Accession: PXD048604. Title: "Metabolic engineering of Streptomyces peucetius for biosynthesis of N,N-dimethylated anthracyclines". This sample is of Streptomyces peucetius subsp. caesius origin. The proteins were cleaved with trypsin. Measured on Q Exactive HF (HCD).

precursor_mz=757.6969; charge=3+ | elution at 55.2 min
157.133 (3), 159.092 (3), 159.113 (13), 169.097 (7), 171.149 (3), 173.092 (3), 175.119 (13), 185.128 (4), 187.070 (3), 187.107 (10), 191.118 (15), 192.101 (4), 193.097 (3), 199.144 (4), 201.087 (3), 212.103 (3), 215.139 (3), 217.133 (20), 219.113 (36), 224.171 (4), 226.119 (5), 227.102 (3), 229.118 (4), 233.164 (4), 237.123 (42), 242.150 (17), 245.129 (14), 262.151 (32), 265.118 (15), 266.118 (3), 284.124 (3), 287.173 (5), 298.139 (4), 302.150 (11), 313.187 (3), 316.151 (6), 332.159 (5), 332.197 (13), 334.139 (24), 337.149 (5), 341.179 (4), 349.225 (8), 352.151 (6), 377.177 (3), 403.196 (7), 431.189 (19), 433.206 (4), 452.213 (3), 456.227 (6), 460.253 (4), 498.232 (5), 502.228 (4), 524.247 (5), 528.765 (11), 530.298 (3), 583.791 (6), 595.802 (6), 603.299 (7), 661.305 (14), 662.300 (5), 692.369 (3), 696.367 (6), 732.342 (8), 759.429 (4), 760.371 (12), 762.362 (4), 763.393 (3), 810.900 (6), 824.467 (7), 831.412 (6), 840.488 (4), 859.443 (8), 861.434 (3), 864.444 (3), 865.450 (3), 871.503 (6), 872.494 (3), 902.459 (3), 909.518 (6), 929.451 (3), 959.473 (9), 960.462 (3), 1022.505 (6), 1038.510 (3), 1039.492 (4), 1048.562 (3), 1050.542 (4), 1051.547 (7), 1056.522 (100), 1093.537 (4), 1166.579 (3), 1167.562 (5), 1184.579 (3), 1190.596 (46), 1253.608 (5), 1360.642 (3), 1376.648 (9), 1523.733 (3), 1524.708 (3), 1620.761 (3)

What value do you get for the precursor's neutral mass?
Neutral mass = 3 × (m/z − 1.00728) = 2270.069 Da.

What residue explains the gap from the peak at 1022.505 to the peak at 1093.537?
The two peaks differ by 71.032; this matches alanine (A), residue mass 71.037.

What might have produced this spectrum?
TYSVEAPFGEPAYVVHFDSR
ID confidence: near certain, 99%

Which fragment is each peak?
175.119  y1
237.123  a2
262.151  y2
265.118  b2
284.124  internal-GEP
298.139  internal-EAP
302.150  internal-PFG
316.151  internal-SVE
332.159  internal-PAY
334.139  b3-H2O
352.151  b3
377.177  y3
431.189  internal-PFGE
433.206  b4-H2O
524.247  y4
530.298  internal-PAYVV
595.802  y10^2
661.305  y5
760.371  y6
762.362  y13^2
810.900  y14^2
859.443  y7
960.462  y17^2
1022.505  y8
1093.537  y9
1190.596  y10
1376.648  y12
1523.733  y13

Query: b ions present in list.
b2 and b3.

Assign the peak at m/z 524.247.
Identity of m/z 524.247: y4 - the last 4 residues (FDSR), charge 1+.

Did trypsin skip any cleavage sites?
None.

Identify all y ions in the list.
y1, y2, y3, y4, y5, y6, y7, y8, y9, y10, y12, y13, y14 and y17.